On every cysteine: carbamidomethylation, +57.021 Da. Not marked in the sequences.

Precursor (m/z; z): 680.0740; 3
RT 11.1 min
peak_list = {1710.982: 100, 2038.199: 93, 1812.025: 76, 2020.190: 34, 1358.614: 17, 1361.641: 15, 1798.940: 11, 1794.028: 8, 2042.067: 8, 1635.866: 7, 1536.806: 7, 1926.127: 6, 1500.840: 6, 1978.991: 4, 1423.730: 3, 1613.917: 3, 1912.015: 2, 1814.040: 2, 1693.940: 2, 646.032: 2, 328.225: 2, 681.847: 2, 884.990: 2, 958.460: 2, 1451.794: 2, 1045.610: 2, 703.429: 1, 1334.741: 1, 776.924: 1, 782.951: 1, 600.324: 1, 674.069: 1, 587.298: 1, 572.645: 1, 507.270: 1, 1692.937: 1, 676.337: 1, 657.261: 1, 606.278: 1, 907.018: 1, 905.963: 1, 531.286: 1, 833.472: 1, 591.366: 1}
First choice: LLTPIDVNKNNIKDTVIK
Match confidence: strong, 90%
Modified residues: none
Molecular formula: C91H160N24O28
Share of listed intensity explained: 67%
Bonds covered: 5 of 17
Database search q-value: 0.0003
Protein match: D-xylose-binding periplasmic protein (xylF, P37387)
Protein positions: 304-321
Taxon: Escherichia coli
Neutral mass: 2037.200 Da
Residues whose order the peaks leave open: D6-I12, K13-K18
Fragment matches: 703.429 y6+; 1500.840 y13+; 1613.917 y14+; 1710.982 y15+; 1812.025 y16+; 328.225 b3+; 1692.937 y15-H2O+; 1693.940 y15-NH3+; 1794.028 y16-H2O+; 674.069 parent-H2O+++; 2038.199 parent+

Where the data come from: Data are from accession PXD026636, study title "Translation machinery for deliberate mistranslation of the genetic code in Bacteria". The sample was taken from Escherichia coli. Recorded for this sample: material: affinity-purified GFP-mCherry reporter protein; extract: trypsin and chymotrypsin digest. The protease used was trypsin. For these measurements the instrument was timsTOF Pro.